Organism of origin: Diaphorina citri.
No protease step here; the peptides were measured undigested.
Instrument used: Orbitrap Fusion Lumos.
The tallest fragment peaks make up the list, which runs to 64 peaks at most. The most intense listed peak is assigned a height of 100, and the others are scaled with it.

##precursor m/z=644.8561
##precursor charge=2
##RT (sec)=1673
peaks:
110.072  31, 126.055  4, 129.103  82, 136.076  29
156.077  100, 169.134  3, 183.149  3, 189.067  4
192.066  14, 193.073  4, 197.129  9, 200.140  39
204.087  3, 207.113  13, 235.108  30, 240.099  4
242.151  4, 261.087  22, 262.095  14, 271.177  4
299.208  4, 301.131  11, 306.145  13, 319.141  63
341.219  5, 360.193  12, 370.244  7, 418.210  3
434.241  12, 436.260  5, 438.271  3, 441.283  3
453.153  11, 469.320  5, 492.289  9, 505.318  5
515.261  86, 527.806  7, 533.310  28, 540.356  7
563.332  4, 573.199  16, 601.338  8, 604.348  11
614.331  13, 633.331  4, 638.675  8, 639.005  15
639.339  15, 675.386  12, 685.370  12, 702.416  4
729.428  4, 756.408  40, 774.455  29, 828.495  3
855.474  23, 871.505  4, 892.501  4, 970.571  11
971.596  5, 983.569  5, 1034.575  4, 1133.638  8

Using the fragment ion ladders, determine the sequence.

The precursor is at m/z 644.8561, its charge is 2+, and its neutral mass is 1287.698 Da.

The y ladder begins at 19.018 (water plus a proton) and is read from the C-terminus:
y1 156.077: +137.059 = H
y2 319.141: +163.064 = Y
y3 418.210: +99.069 = V
y4 515.261: +97.051 = P
y5 614.331: +99.070 = V
y6 685.370: +71.039 = A
y7 756.408: +71.038 = A
y8 855.474: +99.066 = V
y9 983.569: +128.095 = K
Last y -> MH+ (whole peptide): 305.14 = an unassigned stretch

b ladder, read from the N-terminal end, beginning with a proton (1.007):
b2 235.108: +234.101 = a gap, perhaps A + Y, or F + S, or H + P
b3 306.145: +71.037 = A
b4 434.241: +128.096 = K
b5 533.310: +99.069 = V
b6 604.348: +71.038 = A
b7 675.386: +71.038 = A
b8 774.455: +99.069 = V
b9 871.505: +97.050 = P
b10 970.571: +99.066 = V
b11 1133.638: +163.067 = Y
Mass difference, last b ion to MH+ minus H2O: 137.06 = H

The steps fix {234.101}AKVAAVPVYH, where a mass stands for residues that they leave open.

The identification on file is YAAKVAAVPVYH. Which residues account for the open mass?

234.101 = YA (calculated 234.100)
The peptide's calculated mass is 1287.698 Da.

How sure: very strong, 99%
Assignments: y1 156.077, y4 515.261, y2 319.141, y7 756.408, AK internal 200.140, H immonium 110.072, b2 235.108, Y immonium 136.076, b8 774.455, b5 533.310, y8 855.474, b3 306.145, a2 207.113, y5 614.331, b4 434.241, PVY internal 360.193, y6 685.370, b7 675.386, b6 604.348, b10 970.571, y2-18 301.131, y9^2 492.289, VP internal 197.129, b11 1133.638, y10^2 527.806, AAKV internal 370.244, VAAV internal 341.219, a5 505.318, b9^2 436.260, y9 983.569, VAA internal 242.151, AAK internal 271.177, AKV internal 299.208, b9 871.505, y11^2 563.332, VP-28 internal 169.134, y3 418.210